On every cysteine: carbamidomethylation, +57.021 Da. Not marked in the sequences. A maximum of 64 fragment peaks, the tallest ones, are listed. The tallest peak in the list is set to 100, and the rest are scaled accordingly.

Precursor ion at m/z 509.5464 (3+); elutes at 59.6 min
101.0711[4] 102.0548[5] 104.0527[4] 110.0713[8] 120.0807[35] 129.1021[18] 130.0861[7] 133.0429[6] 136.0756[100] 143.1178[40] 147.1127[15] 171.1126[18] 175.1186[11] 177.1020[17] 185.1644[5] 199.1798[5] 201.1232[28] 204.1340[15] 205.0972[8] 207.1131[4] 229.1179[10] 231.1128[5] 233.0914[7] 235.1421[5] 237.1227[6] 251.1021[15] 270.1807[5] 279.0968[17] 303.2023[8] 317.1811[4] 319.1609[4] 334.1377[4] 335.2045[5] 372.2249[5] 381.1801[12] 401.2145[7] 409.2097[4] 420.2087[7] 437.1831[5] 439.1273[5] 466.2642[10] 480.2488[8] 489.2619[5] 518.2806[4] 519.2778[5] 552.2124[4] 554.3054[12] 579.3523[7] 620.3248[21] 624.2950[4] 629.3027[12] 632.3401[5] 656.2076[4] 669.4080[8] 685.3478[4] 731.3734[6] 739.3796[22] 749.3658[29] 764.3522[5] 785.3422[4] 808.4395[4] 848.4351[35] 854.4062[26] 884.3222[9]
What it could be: {"DICHDAGDYVSM(+15.99)K": 0.90}
Mods: oxidation on M12
Monoisotopic mass: 1525.6177 Da
Precursor error: -0.2 ppm
Explained intensity: 31%
Bonds covered: 5 of 12
Precursor neutral mass: 1525.617 Da
Order not shown by the fragments: D1-I2, C3-D8, S11-M12
Fragment ions: 104.0527 is immonium M | 110.0713 is immonium H | 129.1021 is y_1-H2O | 130.0861 is y_1-NH3 | 133.0429 is immonium C(cam) | 136.0756 is immonium Y | 147.1127 is y_1 | 201.1232 is a_2 | 229.1179 is b_2 | 317.1811 is y_3-CH4SO | 381.1801 is y_3 | 480.2488 is y_4 | 884.3222 is b_8
Likely co-fragmented peptide: YDCLYVGK, charge 2, m/z 509.24; its peaks: 204.1340 is y_2 | 279.0968 is b_2 | 303.2023 is y_3 | 439.1273 is b_3 | 466.2642 is y_4 | 552.2124 is b_4 | 579.3523 is y_5 | 739.3796 is y_6 | 854.4062 is y_7

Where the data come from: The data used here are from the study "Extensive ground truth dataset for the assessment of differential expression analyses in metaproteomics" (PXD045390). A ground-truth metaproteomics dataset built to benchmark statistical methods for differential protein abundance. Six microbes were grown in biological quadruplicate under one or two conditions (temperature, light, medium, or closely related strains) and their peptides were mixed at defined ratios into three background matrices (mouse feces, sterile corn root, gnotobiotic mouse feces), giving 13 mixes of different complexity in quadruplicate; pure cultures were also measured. Enzyme used for proteolysis: trypsin. Note that the data were acquired on Orbitrap Exploris 480 with HCD fragmentation.